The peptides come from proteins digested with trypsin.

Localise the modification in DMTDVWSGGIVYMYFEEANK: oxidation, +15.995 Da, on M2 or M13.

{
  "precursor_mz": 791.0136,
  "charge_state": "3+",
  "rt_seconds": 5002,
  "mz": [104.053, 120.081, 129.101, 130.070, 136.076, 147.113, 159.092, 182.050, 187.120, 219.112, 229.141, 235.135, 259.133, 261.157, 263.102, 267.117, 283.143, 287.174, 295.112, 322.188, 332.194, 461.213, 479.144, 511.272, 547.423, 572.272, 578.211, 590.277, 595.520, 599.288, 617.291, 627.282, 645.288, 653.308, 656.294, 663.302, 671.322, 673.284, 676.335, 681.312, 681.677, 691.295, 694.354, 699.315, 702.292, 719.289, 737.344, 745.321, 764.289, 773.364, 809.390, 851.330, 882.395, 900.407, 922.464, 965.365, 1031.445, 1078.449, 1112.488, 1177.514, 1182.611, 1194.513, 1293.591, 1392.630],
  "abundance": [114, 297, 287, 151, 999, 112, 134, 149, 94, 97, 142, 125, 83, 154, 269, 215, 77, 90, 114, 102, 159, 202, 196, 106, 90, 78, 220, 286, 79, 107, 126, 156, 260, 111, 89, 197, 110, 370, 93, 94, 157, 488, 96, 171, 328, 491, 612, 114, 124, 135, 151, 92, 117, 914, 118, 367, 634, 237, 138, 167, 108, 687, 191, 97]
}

Modification at M2 explains b9 at 965.365, y8 at 1031.445 and y9 at 1194.513; modification at M13 does not. DM(ox)TDVWSGGIVYMYFEEANK, modified at M2.

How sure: 0.99
Annotated peaks: 147.11 = y1 | 261.16 = y2 | 332.19 = y3 | 590.28 = y5 | 737.34 = y6 | 900.41 = y7 | 1031.45 = y8 | 1194.51 = y9 | 1293.59 = y10 | 479.14 = b4 | 578.21 = b5 | 764.29 = b6 | 851.33 = b7 | 965.37 = b9 | 1078.45 = b10 | 1177.51 = b11 | 129.10 = y1-H2O | 572.27 = y5-H2O | 882.40 = y7-H2O | 267.12 = internal YM-CO | 295.11 = internal YM | 104.05 = Imm-M | 120.08 = Imm-F | 136.08 = Imm-Y | 159.09 = Imm-W